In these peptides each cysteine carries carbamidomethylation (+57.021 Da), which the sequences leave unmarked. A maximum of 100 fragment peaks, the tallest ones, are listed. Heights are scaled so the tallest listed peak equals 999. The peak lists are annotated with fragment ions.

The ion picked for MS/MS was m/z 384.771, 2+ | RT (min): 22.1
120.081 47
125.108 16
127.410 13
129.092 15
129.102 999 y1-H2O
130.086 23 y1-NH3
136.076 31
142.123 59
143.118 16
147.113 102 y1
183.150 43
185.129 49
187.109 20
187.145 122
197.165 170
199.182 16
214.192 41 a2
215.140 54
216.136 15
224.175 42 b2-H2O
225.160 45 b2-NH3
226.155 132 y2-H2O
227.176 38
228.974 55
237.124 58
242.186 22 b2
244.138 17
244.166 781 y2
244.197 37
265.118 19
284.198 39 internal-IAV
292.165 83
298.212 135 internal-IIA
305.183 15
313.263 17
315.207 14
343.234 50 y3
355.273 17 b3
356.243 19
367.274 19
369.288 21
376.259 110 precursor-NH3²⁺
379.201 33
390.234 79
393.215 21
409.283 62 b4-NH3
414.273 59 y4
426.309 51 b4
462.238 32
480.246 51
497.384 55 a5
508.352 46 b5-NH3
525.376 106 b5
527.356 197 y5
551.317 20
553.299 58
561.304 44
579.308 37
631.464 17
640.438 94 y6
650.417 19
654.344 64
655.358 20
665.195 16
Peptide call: KIIAVPK, 99%
Mods: none
Monoisotopic mass: 767.5269 Da
Share of listed intensity explained: 67%
Cleavages seen: 6 of 6
Observed mass: 767.527 Da
Residues the ladder does not order: none

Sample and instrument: Recorded for this sample: organism: Metallosphaera javensis and Candidatus Micrarchaeota ARM-1; material: whole cells; treatment: co-culture with symbiont ARM-1. Enzyme: trypsin. Fragmentation: HCD; instrument: Orbitrap Exploris 480.